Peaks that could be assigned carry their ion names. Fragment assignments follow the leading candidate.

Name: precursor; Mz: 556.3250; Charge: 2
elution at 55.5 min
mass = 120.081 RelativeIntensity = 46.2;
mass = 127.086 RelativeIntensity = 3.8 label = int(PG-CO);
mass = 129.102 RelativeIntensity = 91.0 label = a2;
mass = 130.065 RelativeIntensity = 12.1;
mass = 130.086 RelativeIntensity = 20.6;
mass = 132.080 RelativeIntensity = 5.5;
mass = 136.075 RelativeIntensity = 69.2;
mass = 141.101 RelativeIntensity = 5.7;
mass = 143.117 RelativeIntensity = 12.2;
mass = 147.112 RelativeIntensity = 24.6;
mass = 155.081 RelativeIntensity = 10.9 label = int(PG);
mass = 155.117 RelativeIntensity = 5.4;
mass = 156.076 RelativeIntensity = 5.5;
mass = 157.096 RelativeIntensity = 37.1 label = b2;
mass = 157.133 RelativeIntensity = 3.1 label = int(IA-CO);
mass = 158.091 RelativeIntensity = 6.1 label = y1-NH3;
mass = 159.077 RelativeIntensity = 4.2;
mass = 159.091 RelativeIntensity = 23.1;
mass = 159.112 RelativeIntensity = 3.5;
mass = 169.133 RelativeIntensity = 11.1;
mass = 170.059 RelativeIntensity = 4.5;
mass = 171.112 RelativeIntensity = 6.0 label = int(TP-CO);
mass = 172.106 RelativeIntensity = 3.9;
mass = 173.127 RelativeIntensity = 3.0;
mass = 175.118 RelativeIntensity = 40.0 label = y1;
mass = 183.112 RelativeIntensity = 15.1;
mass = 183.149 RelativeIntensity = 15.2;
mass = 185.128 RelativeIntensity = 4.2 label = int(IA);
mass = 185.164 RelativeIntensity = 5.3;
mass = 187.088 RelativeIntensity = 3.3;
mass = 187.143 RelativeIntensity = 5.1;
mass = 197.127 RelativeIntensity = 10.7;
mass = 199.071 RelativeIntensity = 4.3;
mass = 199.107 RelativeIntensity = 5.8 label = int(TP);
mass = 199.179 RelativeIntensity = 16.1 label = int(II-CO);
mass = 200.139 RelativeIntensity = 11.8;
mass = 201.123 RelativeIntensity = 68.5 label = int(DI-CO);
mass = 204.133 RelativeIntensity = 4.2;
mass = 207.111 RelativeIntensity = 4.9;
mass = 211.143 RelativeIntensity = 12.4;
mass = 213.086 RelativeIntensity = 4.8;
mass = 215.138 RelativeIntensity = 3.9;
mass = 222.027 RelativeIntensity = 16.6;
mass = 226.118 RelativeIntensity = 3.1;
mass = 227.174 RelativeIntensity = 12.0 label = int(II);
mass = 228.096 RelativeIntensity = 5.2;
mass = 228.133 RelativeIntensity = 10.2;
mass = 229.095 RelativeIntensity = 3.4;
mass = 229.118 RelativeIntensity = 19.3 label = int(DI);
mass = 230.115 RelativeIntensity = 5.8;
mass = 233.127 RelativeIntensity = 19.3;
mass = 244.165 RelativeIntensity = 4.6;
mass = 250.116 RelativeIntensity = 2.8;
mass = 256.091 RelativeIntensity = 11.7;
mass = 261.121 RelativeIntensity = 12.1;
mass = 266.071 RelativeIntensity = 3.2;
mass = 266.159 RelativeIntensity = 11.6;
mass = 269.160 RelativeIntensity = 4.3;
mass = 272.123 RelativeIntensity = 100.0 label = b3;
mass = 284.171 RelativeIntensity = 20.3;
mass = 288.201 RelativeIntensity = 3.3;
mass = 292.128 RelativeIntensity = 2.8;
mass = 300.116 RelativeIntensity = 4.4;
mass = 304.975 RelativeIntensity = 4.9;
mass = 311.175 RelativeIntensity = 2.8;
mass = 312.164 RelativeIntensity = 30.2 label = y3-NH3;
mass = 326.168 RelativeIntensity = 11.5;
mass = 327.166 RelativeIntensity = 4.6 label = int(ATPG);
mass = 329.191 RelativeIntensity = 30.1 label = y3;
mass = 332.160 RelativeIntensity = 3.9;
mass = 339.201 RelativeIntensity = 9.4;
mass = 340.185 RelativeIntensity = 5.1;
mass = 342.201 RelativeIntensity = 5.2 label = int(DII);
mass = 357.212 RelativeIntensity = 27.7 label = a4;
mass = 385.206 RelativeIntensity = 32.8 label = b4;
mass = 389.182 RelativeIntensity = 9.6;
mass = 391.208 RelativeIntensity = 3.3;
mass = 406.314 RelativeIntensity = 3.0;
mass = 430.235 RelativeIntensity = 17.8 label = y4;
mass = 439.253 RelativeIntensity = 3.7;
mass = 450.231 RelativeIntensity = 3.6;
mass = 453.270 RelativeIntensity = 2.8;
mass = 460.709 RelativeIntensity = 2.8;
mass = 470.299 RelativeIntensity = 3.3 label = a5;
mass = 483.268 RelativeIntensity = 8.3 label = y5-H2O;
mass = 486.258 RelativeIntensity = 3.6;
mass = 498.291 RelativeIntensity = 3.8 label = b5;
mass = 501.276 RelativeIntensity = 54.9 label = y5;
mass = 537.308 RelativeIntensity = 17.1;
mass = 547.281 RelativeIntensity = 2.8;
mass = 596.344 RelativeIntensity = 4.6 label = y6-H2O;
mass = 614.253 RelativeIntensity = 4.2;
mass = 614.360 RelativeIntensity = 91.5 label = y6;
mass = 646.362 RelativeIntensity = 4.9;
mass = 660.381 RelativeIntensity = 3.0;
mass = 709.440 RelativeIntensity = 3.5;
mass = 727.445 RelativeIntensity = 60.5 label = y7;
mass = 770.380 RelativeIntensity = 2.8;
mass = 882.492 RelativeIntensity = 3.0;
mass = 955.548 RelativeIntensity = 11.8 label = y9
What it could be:
* GVDIIIATPGR | high, 99%
Modified residues: none; Mass error: -3.8 ppm; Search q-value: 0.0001; Source protein: RNA helicase (Ddx43, D3Z6P9); Species: Mus musculus; Precursor neutral mass: 1110.635 Da

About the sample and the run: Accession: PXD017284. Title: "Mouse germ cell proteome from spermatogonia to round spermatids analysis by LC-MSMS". Sample organism: Mus musculus. Recorded for this sample: material: male germ cells; fraction: fraction 3. The protease used was trypsin. Acquisition: HCD on Q Exactive HF.